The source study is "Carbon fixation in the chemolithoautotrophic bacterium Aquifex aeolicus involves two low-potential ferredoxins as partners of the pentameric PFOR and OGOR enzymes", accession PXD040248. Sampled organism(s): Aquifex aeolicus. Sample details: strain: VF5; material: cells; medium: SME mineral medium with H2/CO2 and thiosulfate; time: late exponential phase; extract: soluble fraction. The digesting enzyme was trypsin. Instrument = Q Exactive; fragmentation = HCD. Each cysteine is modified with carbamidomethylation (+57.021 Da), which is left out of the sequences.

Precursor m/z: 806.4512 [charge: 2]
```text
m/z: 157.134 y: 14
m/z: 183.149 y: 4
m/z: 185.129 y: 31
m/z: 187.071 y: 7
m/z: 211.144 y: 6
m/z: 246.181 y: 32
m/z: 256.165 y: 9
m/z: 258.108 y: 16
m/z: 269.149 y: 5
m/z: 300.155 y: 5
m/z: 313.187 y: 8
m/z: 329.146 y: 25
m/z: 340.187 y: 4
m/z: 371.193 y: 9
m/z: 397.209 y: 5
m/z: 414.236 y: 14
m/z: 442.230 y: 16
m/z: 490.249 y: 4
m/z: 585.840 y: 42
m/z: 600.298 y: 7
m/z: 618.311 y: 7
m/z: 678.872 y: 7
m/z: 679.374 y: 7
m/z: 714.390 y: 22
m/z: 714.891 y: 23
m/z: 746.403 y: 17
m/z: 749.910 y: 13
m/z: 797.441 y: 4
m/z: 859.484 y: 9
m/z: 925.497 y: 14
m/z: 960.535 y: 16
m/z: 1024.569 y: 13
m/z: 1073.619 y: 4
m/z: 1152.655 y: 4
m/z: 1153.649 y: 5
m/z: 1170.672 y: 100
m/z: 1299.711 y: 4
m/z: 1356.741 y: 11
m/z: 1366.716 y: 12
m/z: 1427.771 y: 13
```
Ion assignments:
246.181 y2
490.249 y4
618.311 y5
746.403 y6
859.484 y7
960.535 y8
1073.619 y9
1170.672 y10
585.840 y10 2+
1299.711 y11
1356.741 y12
678.872 y12 2+
1427.771 y13
714.390 y13 2+
749.910 y14 2+
185.129 b2
256.165 b3
313.187 b4
442.230 b5
1366.716 b13
600.298 y5-H2O
1152.655 y10-H2O
1153.649 y10-NH3
157.134 a2
414.236 a5
797.441 prec-H2O 2+
183.149 internal-PL-CO
187.071 internal-GE
211.144 internal-PL
258.108 internal-QE
329.146 internal-AAGE
340.187 internal-EPL
397.209 internal-GEPL
679.374 y12 2+ isotope
714.891 y13 2+ isotope
Possible sequences: {"IAAGEPLTIKQEDVK": "high, 99%"}
Theoretical neutral mass: 1610.8879 Da
Error: -0.1 ppm
Backbone bonds with an ion: 12 of 14
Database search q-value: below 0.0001
Taxon: Aquifex aeolicus
Observed mass: 1610.888 Da